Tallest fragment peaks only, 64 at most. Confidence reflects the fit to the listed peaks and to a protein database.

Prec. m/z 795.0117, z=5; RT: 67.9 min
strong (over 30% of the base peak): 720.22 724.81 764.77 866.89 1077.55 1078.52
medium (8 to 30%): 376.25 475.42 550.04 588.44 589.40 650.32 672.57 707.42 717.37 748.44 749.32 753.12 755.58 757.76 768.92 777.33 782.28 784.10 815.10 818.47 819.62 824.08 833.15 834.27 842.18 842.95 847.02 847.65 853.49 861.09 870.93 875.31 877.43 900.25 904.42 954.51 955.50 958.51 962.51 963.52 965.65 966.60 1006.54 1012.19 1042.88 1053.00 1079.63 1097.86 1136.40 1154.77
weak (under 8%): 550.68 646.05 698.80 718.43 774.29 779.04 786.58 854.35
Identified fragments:
376.25  y1+
475.42  y2+
588.44  y3+
589.40  y3+ M+1
707.42  y11++ or y18+++
717.37  y4+
718.43  y4+ M+1
748.44  b4+
764.77  y12++
818.47  y5+
833.15  y13++
866.89  y22+++
955.50  y6+
962.51  b6+
963.52  b6+ M+1
1053.00  b17-H2O++
1077.55  b7+
1078.52  b7+ M+1
1136.40  y19++
Proposed peptide: (tmt)-IIYEVDDPSLPNDEGITALHNAVC(cam)AGHTEIVK(tmt), carrying a sodium ion in place of a proton (+21.982 Da) at an undetermined site - 90%
Taxon: Homo sapiens

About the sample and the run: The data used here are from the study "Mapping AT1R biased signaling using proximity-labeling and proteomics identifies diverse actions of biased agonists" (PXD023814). The sample material stems from Homo sapiens. Experimental condition: material: cells (streptavidin-enriched proximity-labeled proteins); genotype: doxycycline-inducible AT1R-APEX overexpression; extract: biotin-streptavidin enrichment; method: TMT multiplexed labeling, Orbitrap. Proteins were subjected to digestion with trypsin. Precursors were fragmented using CID. Low-resolution MS/MS; allow 0.5 m/z on fragment masses.